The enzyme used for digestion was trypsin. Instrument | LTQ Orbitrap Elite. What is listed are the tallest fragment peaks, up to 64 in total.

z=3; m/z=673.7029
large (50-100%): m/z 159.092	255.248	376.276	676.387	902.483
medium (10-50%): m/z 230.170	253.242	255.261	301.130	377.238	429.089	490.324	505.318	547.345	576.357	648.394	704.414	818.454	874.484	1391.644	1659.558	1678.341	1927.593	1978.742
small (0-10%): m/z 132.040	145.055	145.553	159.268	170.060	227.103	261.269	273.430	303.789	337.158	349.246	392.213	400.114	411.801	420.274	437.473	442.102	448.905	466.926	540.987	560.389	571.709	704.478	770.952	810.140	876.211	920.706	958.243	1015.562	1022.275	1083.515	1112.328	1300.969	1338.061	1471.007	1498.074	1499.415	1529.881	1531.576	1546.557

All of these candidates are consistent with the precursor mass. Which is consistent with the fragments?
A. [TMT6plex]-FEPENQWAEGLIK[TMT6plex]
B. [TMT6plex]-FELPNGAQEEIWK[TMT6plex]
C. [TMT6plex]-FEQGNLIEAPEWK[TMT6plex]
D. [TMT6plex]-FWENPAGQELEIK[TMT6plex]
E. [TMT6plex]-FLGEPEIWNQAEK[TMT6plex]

Candidate E: [TMT6plex]-FLGEPEIWNQAEK[TMT6plex]. Matched b and y ion counts: 2 for A, 2 for B, 2 for C, 2 for D and 11 for E.

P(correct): 0.99
Ions assigned: 376.276 (y1), 505.318 (y2), 576.357 (y3), 704.414 (y4), 818.454 (y5), 377.238 (b1), 490.324 (b2), 547.345 (b3), 676.387 (b4), 902.483 (b6), 1015.562 (b7), 349.246 (a1), 648.394 (a4), 874.484 (a6), 227.103 (int EP), 301.130 (int WN), 159.092 (imm. W), 230.170 (cleaved tag)